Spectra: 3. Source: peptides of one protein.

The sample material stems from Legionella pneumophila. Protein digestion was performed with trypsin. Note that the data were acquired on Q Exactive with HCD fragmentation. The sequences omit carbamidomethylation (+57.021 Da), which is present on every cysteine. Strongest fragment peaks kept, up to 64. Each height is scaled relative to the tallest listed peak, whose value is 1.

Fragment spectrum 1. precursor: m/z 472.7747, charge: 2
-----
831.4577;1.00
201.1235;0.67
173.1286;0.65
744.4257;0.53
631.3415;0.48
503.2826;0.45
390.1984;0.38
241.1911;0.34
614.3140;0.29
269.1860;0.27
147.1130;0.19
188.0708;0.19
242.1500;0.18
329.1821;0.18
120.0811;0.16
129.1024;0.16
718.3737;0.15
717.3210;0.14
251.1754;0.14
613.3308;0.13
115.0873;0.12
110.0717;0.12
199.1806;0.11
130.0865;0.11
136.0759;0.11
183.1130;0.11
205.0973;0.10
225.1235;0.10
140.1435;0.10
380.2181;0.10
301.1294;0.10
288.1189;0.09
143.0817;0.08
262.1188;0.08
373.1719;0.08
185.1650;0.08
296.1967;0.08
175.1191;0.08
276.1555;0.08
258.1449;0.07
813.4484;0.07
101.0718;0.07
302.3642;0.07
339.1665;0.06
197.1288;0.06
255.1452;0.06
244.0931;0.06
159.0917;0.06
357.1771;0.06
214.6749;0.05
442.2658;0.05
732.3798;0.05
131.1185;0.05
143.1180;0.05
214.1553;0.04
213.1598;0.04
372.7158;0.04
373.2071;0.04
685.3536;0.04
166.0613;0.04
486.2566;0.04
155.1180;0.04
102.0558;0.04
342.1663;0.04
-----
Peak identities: 101.0718 [imm Q], 102.0558 [imm E], 129.1024 [y(1)-H2O], 130.0865 [y(1)-NH3], 147.1130 [y(1)], 173.1286 [a(2)], 183.1130 [b(2)-H2O], 201.1235 [b(2)], 214.1553 [internal IQ-CO], 242.1500 [internal IQ], 244.0931 [internal NE], 258.1449 [y(2)-H2O], 276.1555 [y(2)], 296.1967 [b(3)-H2O], 329.1821 [internal SIQ], 339.1665 [internal INE-H2O], 357.1771 [internal INE], 372.7158 [y(6)^2], 373.1719 [y(3)-NH3], 390.1984 [y(3)], 442.2658 [b(4)], 486.2566 [y(4)-NH3], 503.2826 [y(4)], 613.3308 [y(5)-H2O], 614.3140 [y(5)-NH3], 631.3415 [y(5)], 744.4257 [y(6)], 813.4484 [y(7)-H2O], 831.4577 [y(7)]
Candidate: ISIQINEK, probability 0.99

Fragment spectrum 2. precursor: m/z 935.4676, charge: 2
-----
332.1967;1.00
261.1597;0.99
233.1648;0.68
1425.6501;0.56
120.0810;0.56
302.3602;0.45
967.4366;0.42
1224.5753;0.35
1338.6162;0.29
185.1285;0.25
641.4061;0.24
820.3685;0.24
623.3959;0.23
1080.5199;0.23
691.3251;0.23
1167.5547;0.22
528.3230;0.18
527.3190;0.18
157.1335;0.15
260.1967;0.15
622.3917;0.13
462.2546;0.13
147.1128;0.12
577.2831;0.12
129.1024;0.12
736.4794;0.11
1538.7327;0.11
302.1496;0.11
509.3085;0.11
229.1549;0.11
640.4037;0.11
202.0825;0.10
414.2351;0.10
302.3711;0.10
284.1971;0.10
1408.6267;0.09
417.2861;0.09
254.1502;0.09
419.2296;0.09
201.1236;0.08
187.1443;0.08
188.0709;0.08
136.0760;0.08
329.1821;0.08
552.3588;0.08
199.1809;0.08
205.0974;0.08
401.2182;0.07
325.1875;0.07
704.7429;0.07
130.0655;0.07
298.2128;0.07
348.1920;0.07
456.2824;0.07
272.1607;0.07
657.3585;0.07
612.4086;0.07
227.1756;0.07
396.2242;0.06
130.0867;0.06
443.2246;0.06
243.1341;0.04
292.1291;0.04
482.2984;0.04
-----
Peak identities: 120.0810 [imm F], 129.1024 [y(1)-H2O], 130.0867 [y(1)-NH3], 147.1128 [y(1)], 157.1335 [internal LA-CO], 185.1285 [internal LA], 201.1236 [internal LS], 202.0825 [internal SN], 233.1648 [a(2)], 254.1502 [internal ALS-H2O], 260.1967 [y(2)], 261.1597 [b(2)], 272.1607 [internal ALS], 298.2128 [internal LAL], 332.1967 [b(3)], 348.1920 [internal SLF], 462.2546 [y(4)], 577.2831 [y(5)], 691.3251 [y(6)], 820.3685 [y(7)], 967.4366 [y(8)], 1080.5199 [y(9)], 1167.5547 [y(10)], 1224.5753 [y(11)], 1338.6162 [y(12)], 1408.6267 [y(13)-NH3], 1425.6501 [y(13)], 1538.7327 [y(14)]
Candidate: FLALSNGSLFENDSDLK, probability 0.99

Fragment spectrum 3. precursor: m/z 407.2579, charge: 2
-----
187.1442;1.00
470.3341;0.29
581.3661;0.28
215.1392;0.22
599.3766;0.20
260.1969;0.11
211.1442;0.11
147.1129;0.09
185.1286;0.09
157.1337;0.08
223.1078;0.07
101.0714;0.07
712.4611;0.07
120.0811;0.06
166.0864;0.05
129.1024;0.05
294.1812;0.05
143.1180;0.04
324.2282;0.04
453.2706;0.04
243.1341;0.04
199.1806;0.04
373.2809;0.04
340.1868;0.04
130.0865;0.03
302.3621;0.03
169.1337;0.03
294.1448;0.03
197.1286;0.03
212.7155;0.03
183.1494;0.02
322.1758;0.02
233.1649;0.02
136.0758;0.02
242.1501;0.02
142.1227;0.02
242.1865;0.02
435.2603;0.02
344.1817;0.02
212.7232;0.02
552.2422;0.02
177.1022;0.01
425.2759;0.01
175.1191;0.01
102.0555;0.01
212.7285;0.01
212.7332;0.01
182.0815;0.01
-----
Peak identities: 102.0555 [imm E], 129.1024 [y(1)-H2O], 130.0865 [y(1)-NH3], 147.1129 [y(1)], 183.1494 [internal PL-CO], 187.1442 [a(2)], 197.1286 [b(2)-H2O], 211.1442 [internal PL], 215.1392 [b(2)], 242.1865 [y(2)-H2O], 243.1341 [internal LE], 260.1969 [y(2)], 322.1758 [internal LEP-H2O], 324.2282 [internal PLI], 340.1868 [internal LEP], 344.1817 [b(3)], 373.2809 [y(3)], 453.2706 [internal LEPL], 470.3341 [y(4)], 581.3661 [y(5)-H2O], 599.3766 [y(5)], 712.4611 [y(6)]
Candidate: TLEPLIK, probability 0.99

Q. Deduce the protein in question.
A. Chaperone protein HtpG (htpG, Q5ZVS1).

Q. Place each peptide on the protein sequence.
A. FLALSNGSLFENDSDLK (49-65), ISIQINEK (66-73), TLEPLIK (505-511).

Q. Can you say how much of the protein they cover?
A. 5% coverage, from 32 of 623 residues.